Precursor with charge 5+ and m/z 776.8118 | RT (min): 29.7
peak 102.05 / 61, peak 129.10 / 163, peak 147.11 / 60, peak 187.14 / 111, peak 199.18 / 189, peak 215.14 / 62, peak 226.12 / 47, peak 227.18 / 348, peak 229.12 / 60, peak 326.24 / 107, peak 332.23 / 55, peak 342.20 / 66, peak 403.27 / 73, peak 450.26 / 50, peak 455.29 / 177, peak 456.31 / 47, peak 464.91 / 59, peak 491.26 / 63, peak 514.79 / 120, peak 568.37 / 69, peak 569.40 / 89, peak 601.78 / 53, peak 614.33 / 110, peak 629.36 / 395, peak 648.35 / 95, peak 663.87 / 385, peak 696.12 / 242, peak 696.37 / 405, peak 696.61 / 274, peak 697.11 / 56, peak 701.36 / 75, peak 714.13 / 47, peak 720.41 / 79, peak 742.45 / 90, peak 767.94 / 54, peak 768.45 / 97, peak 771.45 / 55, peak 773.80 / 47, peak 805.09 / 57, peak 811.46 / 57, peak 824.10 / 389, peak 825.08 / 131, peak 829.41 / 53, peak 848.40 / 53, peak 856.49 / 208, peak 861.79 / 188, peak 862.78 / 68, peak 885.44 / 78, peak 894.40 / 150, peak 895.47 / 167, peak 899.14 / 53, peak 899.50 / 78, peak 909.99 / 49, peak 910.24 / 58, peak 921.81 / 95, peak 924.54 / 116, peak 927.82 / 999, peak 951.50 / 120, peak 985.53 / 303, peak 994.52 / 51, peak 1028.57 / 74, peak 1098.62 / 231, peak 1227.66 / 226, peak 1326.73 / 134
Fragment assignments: 102.05 (E immonium) | 187.14 (a2) | 215.14 (b2) | 450.26 (b8^2) | 456.31 (b4) | 464.91 (y14^3) | 514.79 (b9^2) | 569.40 (b5) | 771.45 (b7) | 805.09 (y23^3) | 824.10 (y24^3) | 861.79 (y25^3) | 885.44 (y9-NH3) | 895.47 (y26^3) | 927.82 (y27^3) | 951.50 (y28^3) | 994.52 (y29^3) | 1028.57 (b9)
Plausible peptides:
* TLKLLSDQEAPTLGTDAYRLTVTPQGAHLASGGREGR: highly likely, 90%
PTMs: none
Monoisotopic mass: 3879.0239 Da
Explained intensity: 32%
Backbone bonds with an ion: 12 of 36
From protein: beta-N-acetylhexosaminidase (Amuc_2019, B2UP58)
Location: 55-91
Protein's organism: Akkermansia muciniphila
Probable second peptide in the scan: LLVELENLPEAGKK/2 at m/z 776.95, with 147.11 (y1) | 227.18 (b2) | 326.24 (b3) | 332.23 (y3) | 403.27 (y4) | 455.29 (b4) | 568.37 (b5) | 629.36 (y6) | 742.45 (y7) | 811.46 (b7) | 856.49 (y8) | 924.54 (b8) | 985.53 (y9) | 1098.62 (y10) | 1227.66 (y11) | 1326.73 (y12)

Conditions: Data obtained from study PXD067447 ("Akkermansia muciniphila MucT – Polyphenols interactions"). The sample analysed here came from Akkermansia muciniphila ATCC BAA-835. Conditions of this sample: strain: MucT (ATCC BAA-835); material: cells; medium: basal medium; treatment: vehicle control; time: 21 h. For digestion, trypsin was used. The peptide ions were fragmented by HCD; the mass spectrometer was Orbitrap Exploris 480.